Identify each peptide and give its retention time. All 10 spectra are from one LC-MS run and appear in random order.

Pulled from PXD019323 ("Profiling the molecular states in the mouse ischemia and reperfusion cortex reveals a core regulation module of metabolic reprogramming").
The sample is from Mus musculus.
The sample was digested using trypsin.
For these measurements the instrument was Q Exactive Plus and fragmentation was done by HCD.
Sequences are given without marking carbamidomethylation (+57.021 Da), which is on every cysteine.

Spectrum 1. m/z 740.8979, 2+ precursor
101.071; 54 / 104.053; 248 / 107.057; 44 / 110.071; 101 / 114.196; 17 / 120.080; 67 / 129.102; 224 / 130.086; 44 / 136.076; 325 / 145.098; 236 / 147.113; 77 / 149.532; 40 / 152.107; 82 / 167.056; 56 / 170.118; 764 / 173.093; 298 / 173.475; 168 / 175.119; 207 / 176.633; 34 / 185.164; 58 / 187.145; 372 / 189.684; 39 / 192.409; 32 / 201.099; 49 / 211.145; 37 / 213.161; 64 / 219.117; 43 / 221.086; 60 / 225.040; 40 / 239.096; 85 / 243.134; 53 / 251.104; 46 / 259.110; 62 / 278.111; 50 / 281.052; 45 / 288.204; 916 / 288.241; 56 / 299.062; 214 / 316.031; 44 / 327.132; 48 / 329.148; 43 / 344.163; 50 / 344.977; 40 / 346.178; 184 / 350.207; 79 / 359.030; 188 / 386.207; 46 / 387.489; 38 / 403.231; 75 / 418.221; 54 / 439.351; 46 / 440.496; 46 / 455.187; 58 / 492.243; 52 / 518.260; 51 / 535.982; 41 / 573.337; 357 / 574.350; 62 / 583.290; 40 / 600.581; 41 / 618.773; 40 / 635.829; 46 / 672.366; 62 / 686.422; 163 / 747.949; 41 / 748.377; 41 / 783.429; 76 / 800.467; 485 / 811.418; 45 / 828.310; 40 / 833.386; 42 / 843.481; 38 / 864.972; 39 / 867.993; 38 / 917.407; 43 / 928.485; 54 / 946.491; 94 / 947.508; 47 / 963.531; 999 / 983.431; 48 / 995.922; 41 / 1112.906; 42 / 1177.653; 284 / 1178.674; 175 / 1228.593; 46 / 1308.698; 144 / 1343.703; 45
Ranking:
- TAMK[+86.0368]YNLGLDLR 90%
Matched peaks: 175.119 -> y1, 288.204 -> y2, 403.231 -> y3, 573.337 -> y5, 686.422 -> y6, 800.467 -> y7, 963.531 -> y8, 1177.653 -> y9, 1308.698 -> y10, 173.093 -> b2, 518.260 -> b4, 386.207 -> y3-17, 783.429 -> y7-17, 946.491 -> y8-17, 145.098 -> a2, 346.178 -> internal-MK[+86.0368], 492.243 -> internal-K[+86.0368]YN, 104.053 -> imm M, 136.076 -> imm Y
Eluted at 35.3 min

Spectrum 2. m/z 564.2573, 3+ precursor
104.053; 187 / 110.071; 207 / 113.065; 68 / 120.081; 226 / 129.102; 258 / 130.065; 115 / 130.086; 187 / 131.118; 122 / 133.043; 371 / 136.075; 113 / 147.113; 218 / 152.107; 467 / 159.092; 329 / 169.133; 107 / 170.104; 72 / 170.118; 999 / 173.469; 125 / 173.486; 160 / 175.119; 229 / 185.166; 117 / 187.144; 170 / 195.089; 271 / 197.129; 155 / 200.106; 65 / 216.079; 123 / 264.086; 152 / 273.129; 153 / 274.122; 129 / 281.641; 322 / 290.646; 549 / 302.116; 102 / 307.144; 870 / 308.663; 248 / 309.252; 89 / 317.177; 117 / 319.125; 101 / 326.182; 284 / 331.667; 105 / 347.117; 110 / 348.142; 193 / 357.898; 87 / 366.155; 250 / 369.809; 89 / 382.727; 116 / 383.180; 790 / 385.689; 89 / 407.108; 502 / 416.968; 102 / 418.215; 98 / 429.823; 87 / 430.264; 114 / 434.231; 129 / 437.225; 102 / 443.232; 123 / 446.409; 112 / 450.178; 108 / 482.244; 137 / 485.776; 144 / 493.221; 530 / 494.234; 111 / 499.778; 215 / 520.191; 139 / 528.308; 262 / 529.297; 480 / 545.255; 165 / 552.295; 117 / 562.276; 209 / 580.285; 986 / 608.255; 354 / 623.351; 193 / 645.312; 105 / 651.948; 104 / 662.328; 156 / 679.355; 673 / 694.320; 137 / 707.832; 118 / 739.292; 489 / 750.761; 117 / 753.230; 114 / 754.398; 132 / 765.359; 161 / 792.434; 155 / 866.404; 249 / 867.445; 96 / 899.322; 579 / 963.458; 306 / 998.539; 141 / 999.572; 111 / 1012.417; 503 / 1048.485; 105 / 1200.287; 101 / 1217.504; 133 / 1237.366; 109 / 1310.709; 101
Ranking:
- GHGNK[+86.0368]VLCMDWCK 90%
Matched peaks: 147.113 -> y1, 307.144 -> y2, 493.221 -> y3, 608.255 -> y4, 739.292 -> y5, 899.322 -> y6, 1012.417 -> y7, 195.089 -> b2, 366.155 -> b4, 580.285 -> b5, 290.646 -> b5(2+), 679.355 -> b6, 792.434 -> b7, 129.102 -> y1-18, 130.086 -> y1-17, 348.142 -> b4-18, 562.276 -> b5-18, 281.641 -> b5-18(2+), 662.328 -> b6-17, 331.667 -> b6-17(2+), 407.108 -> internal-CMD, 520.191 -> internal-LCMD, 104.053 -> imm M, 110.071 -> imm H, 133.043 -> imm C(cam), 159.092 -> imm W
Eluted at 25.5 min

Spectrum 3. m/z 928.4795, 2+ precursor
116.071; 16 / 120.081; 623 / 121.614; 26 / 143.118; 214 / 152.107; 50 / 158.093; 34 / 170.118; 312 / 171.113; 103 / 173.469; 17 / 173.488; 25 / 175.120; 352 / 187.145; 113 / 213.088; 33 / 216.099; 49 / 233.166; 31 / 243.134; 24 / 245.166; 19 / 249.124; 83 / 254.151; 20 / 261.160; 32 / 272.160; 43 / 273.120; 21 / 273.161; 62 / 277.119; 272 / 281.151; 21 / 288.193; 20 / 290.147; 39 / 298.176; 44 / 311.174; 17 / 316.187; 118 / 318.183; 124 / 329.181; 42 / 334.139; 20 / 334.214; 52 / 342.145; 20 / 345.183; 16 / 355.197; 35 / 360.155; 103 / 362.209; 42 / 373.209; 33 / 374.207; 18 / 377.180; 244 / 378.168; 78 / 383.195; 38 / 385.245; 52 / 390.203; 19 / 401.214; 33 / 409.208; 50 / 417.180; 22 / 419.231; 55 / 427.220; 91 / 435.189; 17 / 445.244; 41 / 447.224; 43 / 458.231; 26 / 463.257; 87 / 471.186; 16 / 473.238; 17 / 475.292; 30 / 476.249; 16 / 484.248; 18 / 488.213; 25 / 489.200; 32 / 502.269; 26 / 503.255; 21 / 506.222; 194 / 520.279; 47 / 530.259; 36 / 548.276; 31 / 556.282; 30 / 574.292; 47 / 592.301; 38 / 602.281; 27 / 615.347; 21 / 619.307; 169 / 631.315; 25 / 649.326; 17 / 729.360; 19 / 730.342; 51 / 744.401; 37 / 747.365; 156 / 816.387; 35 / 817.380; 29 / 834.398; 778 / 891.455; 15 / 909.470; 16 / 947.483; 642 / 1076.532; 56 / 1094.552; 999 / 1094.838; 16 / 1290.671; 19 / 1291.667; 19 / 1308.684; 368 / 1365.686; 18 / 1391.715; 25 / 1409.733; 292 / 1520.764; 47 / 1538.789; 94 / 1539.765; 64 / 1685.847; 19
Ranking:
- GIFETK[+86.0368]FLSQIESDR 90%
Matched peaks: 175.120 -> y1, 290.147 -> y2, 377.180 -> y3, 506.222 -> y4, 619.307 -> y5, 747.365 -> y6, 834.398 -> y7, 947.483 -> y8, 1094.552 -> y9, 1308.684 -> y10, 1409.733 -> y11, 1538.789 -> y12, 1685.847 -> y13, 171.113 -> b2, 318.183 -> b3, 447.224 -> b4, 548.276 -> b5, 909.470 -> b7, 158.093 -> y1-17, 273.120 -> y2-17, 360.155 -> y3-17, 488.213 -> y4-18, 489.200 -> y4-17, 602.281 -> y5-17, 729.360 -> y6-18, 730.342 -> y6-17, 816.387 -> y7-18, 1076.532 -> y9-18, 1290.671 -> y10-18, 1291.667 -> y10-17, 1391.715 -> y11-18, 1520.764 -> y12-18, 530.259 -> b5-18, 744.401 -> b6-18, 143.118 -> a2, 419.231 -> a4, 520.279 -> a5, 216.099 -> internal-SQ, 233.166 -> internal-IF-28, 243.134 -> internal-IE, 249.124 -> internal-FE-28, 261.160 -> internal-IF, 277.119 -> internal-FE, 288.193 -> internal-TK[+86.0368]-28, 298.176 -> internal-TK[+86.0368]-18, 311.174 -> internal-LSQ-18, 316.187 -> internal-TK[+86.0368], 329.181 -> internal-LSQ, 334.214 -> internal-K[+86.0368]F-28, 362.209 -> internal-K[+86.0368]F, 378.168 -> internal-FET, 390.203 -> internal-IFE, 445.244 -> internal-TK[+86.0368]F-18, 463.257 -> internal-TK[+86.0368]F, 475.292 -> internal-K[+86.0368]FL, 476.249 -> internal-FLSQ, 592.301 -> internal-FETK[+86.0368], 120.081 -> imm F
Eluted at 45.3 min

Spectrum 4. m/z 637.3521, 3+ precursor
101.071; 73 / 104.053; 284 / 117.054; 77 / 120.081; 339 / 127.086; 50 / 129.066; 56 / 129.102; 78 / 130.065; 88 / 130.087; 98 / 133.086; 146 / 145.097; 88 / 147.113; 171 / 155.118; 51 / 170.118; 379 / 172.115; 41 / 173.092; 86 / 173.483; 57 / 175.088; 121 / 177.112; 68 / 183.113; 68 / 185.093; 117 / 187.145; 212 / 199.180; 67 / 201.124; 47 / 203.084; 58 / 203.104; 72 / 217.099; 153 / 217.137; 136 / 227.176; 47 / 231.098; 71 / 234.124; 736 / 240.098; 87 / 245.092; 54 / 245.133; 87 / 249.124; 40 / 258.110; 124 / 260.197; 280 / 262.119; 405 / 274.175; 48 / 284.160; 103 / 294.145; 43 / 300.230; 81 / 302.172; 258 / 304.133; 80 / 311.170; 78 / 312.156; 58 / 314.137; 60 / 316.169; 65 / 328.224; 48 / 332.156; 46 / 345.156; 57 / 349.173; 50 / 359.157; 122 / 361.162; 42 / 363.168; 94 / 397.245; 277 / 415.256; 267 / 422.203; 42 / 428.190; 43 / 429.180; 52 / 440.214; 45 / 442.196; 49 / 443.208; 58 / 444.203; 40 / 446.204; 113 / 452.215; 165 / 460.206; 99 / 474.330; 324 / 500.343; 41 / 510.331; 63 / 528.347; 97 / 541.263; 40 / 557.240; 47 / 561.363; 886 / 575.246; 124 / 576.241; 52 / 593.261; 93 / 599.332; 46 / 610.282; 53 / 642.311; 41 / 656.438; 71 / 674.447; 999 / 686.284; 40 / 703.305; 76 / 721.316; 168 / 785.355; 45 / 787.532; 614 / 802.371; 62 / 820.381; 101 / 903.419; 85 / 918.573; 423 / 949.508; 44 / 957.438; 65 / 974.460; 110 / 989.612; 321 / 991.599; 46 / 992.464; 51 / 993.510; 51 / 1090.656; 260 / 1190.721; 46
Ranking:
- NFTTEQVTAMLLSK[+86.0368]LK 90%
Matched peaks: 147.113 -> y1, 260.197 -> y2, 474.330 -> y3, 561.363 -> y4, 674.447 -> y5, 787.532 -> y6, 918.573 -> y7, 989.612 -> y8, 1090.656 -> y9, 599.332 -> y15(3+), 262.119 -> b2, 363.168 -> b3, 593.261 -> b5, 721.316 -> b6, 820.381 -> b7, 992.464 -> b9, 129.102 -> y1-18, 130.087 -> y1-17, 656.438 -> y5-18, 245.092 -> b2-17, 345.156 -> b3-18, 446.204 -> b4-18, 575.246 -> b5-18, 703.305 -> b6-18, 802.371 -> b7-18, 903.419 -> b8-18, 974.460 -> b9-18, 234.124 -> a2, 145.097 -> internal-TA-28, 173.092 -> internal-TA, 183.113 -> internal-VT-18, 185.093 -> internal-TT-18, 199.180 -> internal-LL-28, 201.124 -> internal-VT, 203.084 -> internal-AM, 203.104 -> internal-TT, 217.137 -> internal-ML-28, 227.176 -> internal-LL, 231.098 -> internal-TE, 240.098 -> internal-EQ-18, 245.133 -> internal-ML, 249.124 -> internal-FT, 258.110 -> internal-EQ, 274.175 -> internal-SK[+86.0368]-28, 284.160 -> internal-SK[+86.0368]-18, 300.230 -> internal-K[+86.0368]L-28, 302.172 -> internal-SK[+86.0368], 304.133 -> internal-TAM, 316.169 -> internal-AML, 328.224 -> internal-K[+86.0368]L, 359.157 -> internal-TEQ, 397.245 -> internal-LSK[+86.0368]-18, 415.256 -> internal-LSK[+86.0368], 460.206 -> internal-TTEQ, 101.071 -> imm Q, 104.053 -> imm M, 120.081 -> imm F
Eluted at 51.4 min

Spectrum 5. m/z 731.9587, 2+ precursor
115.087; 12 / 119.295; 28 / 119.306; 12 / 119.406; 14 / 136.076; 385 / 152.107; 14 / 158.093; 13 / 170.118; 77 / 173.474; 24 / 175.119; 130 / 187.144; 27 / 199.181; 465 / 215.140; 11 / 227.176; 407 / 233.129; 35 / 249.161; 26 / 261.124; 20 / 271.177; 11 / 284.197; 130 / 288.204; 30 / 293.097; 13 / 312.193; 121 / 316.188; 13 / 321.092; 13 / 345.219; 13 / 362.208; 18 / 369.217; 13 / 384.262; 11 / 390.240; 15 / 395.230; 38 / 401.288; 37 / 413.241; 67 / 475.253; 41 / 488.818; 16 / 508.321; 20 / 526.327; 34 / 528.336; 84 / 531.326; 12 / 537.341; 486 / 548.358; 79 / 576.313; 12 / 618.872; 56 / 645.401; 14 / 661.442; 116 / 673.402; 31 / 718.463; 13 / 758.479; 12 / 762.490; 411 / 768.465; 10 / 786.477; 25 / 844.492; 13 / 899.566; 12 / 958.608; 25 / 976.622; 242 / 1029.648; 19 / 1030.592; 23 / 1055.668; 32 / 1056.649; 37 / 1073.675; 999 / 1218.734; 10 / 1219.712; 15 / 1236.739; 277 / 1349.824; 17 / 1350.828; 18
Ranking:
- ILYPK[+86.0368]TLFLLR 90%
Matched peaks: 175.119 -> y1, 288.204 -> y2, 401.288 -> y3, 548.358 -> y4, 661.442 -> y5, 762.490 -> y6, 976.622 -> y7, 488.818 -> y7(2+), 1073.675 -> y8, 537.341 -> y8(2+), 1236.739 -> y9, 618.872 -> y9(2+), 1349.824 -> y10, 227.176 -> b2, 390.240 -> b3, 158.093 -> y1-17, 271.177 -> y2-17, 384.262 -> y3-17, 531.326 -> y4-17, 958.608 -> y7-18, 1055.668 -> y8-18, 1056.649 -> y8-17, 528.336 -> y8-18(2+), 1218.734 -> y9-18, 1219.712 -> y9-17, 199.181 -> a2, 187.144 -> internal-TL-28, 215.140 -> internal-TL, 233.129 -> internal-YP-28, 261.124 -> internal-YP, 284.197 -> internal-PK[+86.0368]-28, 312.193 -> internal-PK[+86.0368], 316.188 -> internal-K[+86.0368]T, 362.208 -> internal-TLF, 395.230 -> internal-PK[+86.0368]T-18, 413.241 -> internal-PK[+86.0368]T, 475.253 -> internal-YPK[+86.0368], 526.327 -> internal-PK[+86.0368]TL, 786.477 -> internal-PK[+86.0368]TLFL, 136.076 -> imm Y, 1350.828 -> y10 iso1
Eluted at 48.8 min

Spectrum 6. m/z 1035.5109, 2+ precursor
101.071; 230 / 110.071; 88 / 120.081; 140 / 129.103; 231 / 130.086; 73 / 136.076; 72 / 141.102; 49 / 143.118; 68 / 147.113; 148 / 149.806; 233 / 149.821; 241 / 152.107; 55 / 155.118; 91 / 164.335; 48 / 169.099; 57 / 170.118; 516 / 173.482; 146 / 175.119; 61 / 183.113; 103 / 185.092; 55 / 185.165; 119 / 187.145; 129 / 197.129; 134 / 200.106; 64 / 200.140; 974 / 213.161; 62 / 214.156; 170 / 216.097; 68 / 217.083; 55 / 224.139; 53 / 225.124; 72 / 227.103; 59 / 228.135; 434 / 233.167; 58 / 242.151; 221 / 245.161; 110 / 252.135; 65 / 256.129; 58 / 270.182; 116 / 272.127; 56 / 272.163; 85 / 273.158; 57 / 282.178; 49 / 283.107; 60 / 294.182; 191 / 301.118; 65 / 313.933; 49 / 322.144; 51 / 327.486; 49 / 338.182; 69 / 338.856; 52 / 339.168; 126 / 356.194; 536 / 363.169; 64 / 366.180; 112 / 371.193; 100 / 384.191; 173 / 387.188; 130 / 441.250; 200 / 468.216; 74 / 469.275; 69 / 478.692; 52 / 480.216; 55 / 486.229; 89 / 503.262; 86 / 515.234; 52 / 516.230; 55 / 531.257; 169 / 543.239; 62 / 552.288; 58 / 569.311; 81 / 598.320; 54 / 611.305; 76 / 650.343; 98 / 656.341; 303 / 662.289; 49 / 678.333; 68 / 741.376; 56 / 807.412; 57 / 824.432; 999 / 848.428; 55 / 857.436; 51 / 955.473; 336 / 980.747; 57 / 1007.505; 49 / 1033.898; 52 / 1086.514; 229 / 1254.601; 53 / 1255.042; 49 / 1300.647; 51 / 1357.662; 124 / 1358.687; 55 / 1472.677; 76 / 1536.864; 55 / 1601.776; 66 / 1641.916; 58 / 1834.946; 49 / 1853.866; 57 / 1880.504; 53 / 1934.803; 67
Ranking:
- NIQLEDGK[+86.0368]MMPASQFFK 90%
Matched peaks: 147.113 -> y1, 294.182 -> y2, 441.250 -> y3, 569.311 -> y4, 656.341 -> y5, 824.432 -> y7, 955.473 -> y8, 1086.514 -> y9, 1300.647 -> y10, 1357.662 -> y11, 228.135 -> b2, 356.194 -> b3, 469.275 -> b4, 598.320 -> b5, 129.103 -> y1-18, 130.086 -> y1-17, 552.288 -> y4-17, 807.412 -> y7-17, 338.182 -> b3-18, 339.168 -> b3-17, 200.140 -> a2, 141.102 -> internal-PA-28, 169.099 -> internal-PA, 214.156 -> internal-IQ-28, 216.097 -> internal-SQ, 242.151 -> internal-IQ, 256.129 -> internal-PAS, 272.163 -> internal-GK[+86.0368], 363.169 -> internal-SQF, 371.193 -> internal-QLE, 384.191 -> internal-PASQ, 387.188 -> internal-DGK[+86.0368], 516.230 -> internal-EDGK[+86.0368], 531.257 -> internal-PASQF, 101.071 -> imm Q, 120.081 -> imm F
Eluted at 41.8 min

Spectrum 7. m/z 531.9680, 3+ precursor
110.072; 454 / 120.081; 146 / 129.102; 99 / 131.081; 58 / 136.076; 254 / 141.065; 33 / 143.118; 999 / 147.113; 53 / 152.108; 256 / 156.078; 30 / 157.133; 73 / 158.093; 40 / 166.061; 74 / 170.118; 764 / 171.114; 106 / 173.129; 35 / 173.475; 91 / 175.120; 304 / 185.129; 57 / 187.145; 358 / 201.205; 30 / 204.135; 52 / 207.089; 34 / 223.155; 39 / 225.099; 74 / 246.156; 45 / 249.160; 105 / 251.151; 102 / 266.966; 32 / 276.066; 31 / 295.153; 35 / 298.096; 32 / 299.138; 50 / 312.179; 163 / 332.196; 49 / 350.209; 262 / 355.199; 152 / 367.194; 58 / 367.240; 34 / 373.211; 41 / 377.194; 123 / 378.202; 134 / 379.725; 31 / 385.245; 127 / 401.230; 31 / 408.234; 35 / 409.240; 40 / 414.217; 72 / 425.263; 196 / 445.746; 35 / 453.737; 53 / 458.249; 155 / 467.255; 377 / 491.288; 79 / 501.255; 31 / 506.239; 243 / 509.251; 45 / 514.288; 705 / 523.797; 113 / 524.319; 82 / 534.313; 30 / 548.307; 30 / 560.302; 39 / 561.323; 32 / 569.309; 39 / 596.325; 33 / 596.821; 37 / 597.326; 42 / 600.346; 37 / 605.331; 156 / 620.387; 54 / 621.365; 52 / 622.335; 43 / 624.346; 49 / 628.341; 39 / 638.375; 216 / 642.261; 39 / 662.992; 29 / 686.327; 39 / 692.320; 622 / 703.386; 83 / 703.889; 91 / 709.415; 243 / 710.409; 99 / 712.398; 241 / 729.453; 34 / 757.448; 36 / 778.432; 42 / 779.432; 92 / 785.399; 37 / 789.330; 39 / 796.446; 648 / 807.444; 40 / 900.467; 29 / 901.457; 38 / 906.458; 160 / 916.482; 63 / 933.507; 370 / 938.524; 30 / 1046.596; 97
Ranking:
- GLK[+86.0368]YIHSANVLHR 90%
Matched peaks: 175.120 -> y1, 312.179 -> y2, 425.263 -> y3, 638.375 -> y5, 709.415 -> y6, 796.446 -> y7, 933.507 -> y8, 467.255 -> y8(2+), 1046.596 -> y9, 523.797 -> y9(2+), 605.331 -> y10(2+), 712.398 -> y11(2+), 171.114 -> b2, 385.245 -> b3, 548.307 -> b4, 158.093 -> y1-17, 295.153 -> y2-17, 408.234 -> y3-17, 778.432 -> y7-18, 916.482 -> y8-17, 458.249 -> y8-18(2+), 596.325 -> y10-18(2+), 596.821 -> y10-17(2+), 703.386 -> y11-18(2+), 703.889 -> y11-17(2+), 367.240 -> b3-18, 143.118 -> a2, 207.089 -> internal-HS-18, 223.155 -> internal-IH-28, 225.099 -> internal-HS, 251.151 -> internal-IH, 350.209 -> internal-K[+86.0368]Y-28, 378.202 -> internal-K[+86.0368]Y, 414.217 -> internal-YIH, 491.288 -> internal-LK[+86.0368]Y, 110.072 -> imm H, 136.076 -> imm Y, 597.326 -> y10-17(2+) iso1
Eluted at 19.9 min

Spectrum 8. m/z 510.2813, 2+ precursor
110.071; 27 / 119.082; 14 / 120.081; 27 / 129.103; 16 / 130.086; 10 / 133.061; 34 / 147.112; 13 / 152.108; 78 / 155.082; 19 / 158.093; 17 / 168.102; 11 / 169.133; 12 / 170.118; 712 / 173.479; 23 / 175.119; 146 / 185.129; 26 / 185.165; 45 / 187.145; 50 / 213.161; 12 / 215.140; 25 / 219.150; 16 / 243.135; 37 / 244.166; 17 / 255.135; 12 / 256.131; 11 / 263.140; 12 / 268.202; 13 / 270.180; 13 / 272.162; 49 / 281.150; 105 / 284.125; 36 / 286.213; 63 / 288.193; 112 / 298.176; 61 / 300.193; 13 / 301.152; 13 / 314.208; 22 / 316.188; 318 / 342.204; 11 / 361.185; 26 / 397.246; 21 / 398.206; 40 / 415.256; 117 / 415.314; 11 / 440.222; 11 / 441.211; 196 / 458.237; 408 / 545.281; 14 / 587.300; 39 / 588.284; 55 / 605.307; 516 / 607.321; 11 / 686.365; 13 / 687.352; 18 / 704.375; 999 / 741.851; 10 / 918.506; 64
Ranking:
- TK[+86.0368]VFPGER 90%
Matched peaks: 175.119 -> y1, 361.185 -> y3, 458.237 -> y4, 605.307 -> y5, 704.375 -> y6, 918.506 -> y7, 316.188 -> b2, 415.256 -> b3, 158.093 -> y1-17, 440.222 -> y4-18, 441.211 -> y4-17, 587.300 -> y5-18, 588.284 -> y5-17, 686.365 -> y6-18, 687.352 -> y6-17, 298.176 -> b2-18, 397.246 -> b3-18, 288.193 -> a2, 155.082 -> internal-PG, 284.125 -> internal-PGE, 286.213 -> internal-K[+86.0368]V-28, 314.208 -> internal-K[+86.0368]V, 120.081 -> imm F
Eluted at 18.0 min

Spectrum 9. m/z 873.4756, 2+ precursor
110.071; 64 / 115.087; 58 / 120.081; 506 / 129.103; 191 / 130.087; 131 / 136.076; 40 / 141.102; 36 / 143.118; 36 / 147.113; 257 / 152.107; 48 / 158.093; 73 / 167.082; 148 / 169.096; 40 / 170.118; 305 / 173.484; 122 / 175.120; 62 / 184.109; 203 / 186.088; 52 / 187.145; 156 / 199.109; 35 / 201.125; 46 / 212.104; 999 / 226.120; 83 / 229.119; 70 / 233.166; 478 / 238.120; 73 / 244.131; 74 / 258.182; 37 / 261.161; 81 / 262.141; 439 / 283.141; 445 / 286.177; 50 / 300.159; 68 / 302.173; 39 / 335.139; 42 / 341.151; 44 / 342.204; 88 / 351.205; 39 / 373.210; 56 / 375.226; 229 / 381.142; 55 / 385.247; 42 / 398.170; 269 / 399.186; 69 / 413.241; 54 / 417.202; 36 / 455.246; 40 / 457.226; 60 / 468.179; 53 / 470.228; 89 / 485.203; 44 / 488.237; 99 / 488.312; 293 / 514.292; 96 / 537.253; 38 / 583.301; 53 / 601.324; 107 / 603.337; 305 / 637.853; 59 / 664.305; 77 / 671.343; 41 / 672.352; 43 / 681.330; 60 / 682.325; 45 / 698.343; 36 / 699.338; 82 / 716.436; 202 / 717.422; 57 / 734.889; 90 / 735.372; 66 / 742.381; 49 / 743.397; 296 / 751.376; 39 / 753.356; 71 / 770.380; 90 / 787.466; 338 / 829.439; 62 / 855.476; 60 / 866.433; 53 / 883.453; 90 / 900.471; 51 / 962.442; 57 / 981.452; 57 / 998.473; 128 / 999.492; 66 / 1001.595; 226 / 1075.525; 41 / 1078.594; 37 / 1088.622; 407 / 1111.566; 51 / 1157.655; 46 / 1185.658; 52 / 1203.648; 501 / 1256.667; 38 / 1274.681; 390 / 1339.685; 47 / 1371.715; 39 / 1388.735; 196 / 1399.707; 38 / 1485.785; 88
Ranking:
- LFPNADSK[+86.0368]ALDLLDK 90%
Matched peaks: 147.113 -> y1, 262.141 -> y2, 375.226 -> y3, 488.312 -> y4, 603.337 -> y5, 787.466 -> y7, 1001.595 -> y8, 1088.622 -> y9, 1203.648 -> y10, 1274.681 -> y11, 637.853 -> y11(2+), 1388.735 -> y12, 1485.785 -> y13, 743.397 -> y13(2+), 261.161 -> b2, 1371.715 -> b12, 129.103 -> y1-18, 130.087 -> y1-17, 244.131 -> y2-18, 1185.658 -> y10-18, 1256.667 -> y11-18, 734.889 -> y13-17(2+), 233.166 -> a2, 158.093 -> internal-NA-28, 184.109 -> internal-PN-28, 186.088 -> internal-NA, 201.125 -> internal-LD-28, 212.104 -> internal-PN, 229.119 -> internal-LD, 258.182 -> internal-K[+86.0368]A-28, 283.141 -> internal-PNA, 286.177 -> internal-K[+86.0368]A, 300.159 -> internal-ALD, 302.173 -> internal-SK[+86.0368], 342.204 -> internal-LDL, 373.210 -> internal-SK[+86.0368]A, 398.170 -> internal-PNAD, 413.241 -> internal-ALDL, 417.202 -> internal-DSK[+86.0368], 485.203 -> internal-PNADS, 488.237 -> internal-ADSK[+86.0368], 514.292 -> internal-K[+86.0368]ALD, 699.338 -> internal-PNADSK[+86.0368], 120.081 -> imm F
Eluted at 40.9 min

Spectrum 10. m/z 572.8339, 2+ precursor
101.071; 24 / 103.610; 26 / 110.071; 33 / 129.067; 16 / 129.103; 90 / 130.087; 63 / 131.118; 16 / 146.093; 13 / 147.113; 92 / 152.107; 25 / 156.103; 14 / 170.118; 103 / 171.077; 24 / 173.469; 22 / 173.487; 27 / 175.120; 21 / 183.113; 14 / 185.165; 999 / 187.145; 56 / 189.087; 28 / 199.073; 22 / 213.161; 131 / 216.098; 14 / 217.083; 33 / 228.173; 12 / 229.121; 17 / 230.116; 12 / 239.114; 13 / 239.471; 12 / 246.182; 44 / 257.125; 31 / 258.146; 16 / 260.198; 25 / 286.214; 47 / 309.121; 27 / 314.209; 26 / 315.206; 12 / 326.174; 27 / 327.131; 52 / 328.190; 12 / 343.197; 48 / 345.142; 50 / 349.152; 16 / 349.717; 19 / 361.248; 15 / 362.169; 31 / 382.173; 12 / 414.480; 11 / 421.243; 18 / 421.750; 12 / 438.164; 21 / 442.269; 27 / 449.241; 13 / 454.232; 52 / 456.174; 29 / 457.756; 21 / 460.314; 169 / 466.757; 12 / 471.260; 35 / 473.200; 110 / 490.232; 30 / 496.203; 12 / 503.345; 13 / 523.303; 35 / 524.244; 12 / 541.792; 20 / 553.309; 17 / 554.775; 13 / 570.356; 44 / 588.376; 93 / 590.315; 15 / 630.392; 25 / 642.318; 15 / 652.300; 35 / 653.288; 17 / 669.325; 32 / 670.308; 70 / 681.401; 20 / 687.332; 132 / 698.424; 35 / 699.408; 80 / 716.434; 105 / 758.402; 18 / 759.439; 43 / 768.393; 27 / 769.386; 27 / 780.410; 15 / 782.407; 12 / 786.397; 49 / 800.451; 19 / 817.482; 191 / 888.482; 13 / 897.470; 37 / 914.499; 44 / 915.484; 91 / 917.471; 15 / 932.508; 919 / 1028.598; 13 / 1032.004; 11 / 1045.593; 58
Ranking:
- VIDTQQK[+86.0368]VK 90%
Matched peaks: 147.113 -> y1, 246.182 -> y2, 460.314 -> y3, 588.376 -> y4, 716.434 -> y5, 817.482 -> y6, 932.508 -> y7, 466.757 -> y7(2+), 1045.593 -> y8, 523.303 -> y8(2+), 213.161 -> b2, 328.190 -> b3, 129.103 -> y1-18, 130.087 -> y1-17, 228.173 -> y2-18, 699.408 -> y5-17, 800.451 -> y6-17, 914.499 -> y7-18, 915.484 -> y7-17, 457.756 -> y7-18(2+), 185.165 -> a2, 189.087 -> internal-DT-28, 199.073 -> internal-DT-18, 217.083 -> internal-DT, 229.121 -> internal-ID, 230.116 -> internal-TQ, 257.125 -> internal-QQ, 286.214 -> internal-K[+86.0368]V-28, 314.209 -> internal-K[+86.0368]V, 315.206 -> internal-QK[+86.0368]-28, 327.131 -> internal-DTQ-18, 343.197 -> internal-QK[+86.0368], 345.142 -> internal-DTQ, 442.269 -> internal-QK[+86.0368]V, 471.260 -> internal-QQK[+86.0368], 473.200 -> internal-DTQQ, 101.071 -> imm Q
Eluted at 10.8 min